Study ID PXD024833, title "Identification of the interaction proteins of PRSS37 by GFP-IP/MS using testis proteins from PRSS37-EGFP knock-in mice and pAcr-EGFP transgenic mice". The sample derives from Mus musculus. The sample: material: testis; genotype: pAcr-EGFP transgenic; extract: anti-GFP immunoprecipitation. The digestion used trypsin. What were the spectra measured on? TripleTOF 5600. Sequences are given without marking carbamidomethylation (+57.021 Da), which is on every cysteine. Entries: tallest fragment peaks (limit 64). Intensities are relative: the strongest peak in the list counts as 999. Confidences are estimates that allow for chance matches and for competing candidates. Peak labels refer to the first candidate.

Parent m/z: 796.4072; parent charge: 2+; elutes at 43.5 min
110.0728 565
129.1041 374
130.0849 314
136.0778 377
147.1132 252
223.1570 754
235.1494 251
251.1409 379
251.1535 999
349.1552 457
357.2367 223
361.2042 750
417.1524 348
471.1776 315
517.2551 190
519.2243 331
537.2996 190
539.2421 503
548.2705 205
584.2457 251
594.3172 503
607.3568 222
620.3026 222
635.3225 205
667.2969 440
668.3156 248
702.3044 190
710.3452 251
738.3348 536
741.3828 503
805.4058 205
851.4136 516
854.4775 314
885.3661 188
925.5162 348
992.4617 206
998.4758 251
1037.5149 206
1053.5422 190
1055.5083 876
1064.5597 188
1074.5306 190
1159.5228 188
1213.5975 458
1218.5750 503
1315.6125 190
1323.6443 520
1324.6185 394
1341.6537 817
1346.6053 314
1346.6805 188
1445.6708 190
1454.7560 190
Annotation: 147.1132 [y_1 +K], 537.2996 [y_4 +YQV], 594.3172 [y_5 +G], 741.3828 [y_6 +F], 854.4775 [y_7 +L], 925.5162 [y_8 +A], 1213.5975 [y_10 +CQ], 1341.6537 [y_11 +Q], 1454.7560 [y_12 +L], 251.1535 [b_2 +HL], 539.2421 [b_4 +QC], 667.2969 [b_5 +Q], 738.3348 [b_6 +A], 851.4136 [b_7 +L], 998.4758 [b_8 +F], 1055.5083 [b_9 +G], 1218.5750 [b_10 +Y], 1346.6053 [b_11 +Q], 1445.6708 [b_12 +V], 130.0849 [y_1-NH3], 1324.6185 [y_11-NH3], 361.2042 [b_3-H2O], 1037.5149 [b_9-H2O], 223.1570 [a_2], 417.1524 [QCQ internal], 110.0728 [immonium H], 136.0778 [immonium Y]
Possible sequences:
- HLQCQALFGYQVK (firm, 99%)
Formula: C72H110N20O19S
Mass error: +1.4 ppm
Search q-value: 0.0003
Precursor neutral mass: 1590.800 Da
Stretches of unproven order: none